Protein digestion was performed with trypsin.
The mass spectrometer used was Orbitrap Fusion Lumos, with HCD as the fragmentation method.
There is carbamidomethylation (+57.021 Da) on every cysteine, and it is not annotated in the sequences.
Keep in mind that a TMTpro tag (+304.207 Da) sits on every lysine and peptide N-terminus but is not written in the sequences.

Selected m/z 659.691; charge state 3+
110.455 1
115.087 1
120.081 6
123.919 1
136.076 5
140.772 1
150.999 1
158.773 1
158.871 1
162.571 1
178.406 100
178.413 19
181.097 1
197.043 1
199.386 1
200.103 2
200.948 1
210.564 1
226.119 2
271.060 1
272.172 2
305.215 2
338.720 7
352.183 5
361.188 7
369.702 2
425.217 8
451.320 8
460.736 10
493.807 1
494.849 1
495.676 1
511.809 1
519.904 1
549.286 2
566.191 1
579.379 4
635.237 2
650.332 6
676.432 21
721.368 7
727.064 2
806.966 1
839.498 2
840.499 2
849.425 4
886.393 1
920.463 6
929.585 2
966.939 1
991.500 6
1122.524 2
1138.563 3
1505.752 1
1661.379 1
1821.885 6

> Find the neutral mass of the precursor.
(m/z − 1.00728) × 3 = 1976.051 Da.

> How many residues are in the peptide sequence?
Residue count: 12.

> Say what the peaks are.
{"y1": 451.32, "y2": 579.38, "y3": 676.43, "y3(2+)": 338.72, "y4": 839.50, "b2": 549.29, "b3": 650.33, "b4": 721.37, "b5": 849.43, "b6": 920.46, "b7": 991.50, "b8": 1138.56, "immonium F": 120.08, "immonium Y": 136.08, "intact tag": 305.22}

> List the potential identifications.
- EDTAQAAFYPQK | 0.99

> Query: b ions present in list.
b2, b3, b4, b5, b6, b7 and b8.

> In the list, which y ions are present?
y1, y2, y3 and y4.

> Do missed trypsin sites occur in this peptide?
Zero missed sites.

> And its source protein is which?
Tight junction protein 1 (TJP1, Q07157), residues 1491 to 1502.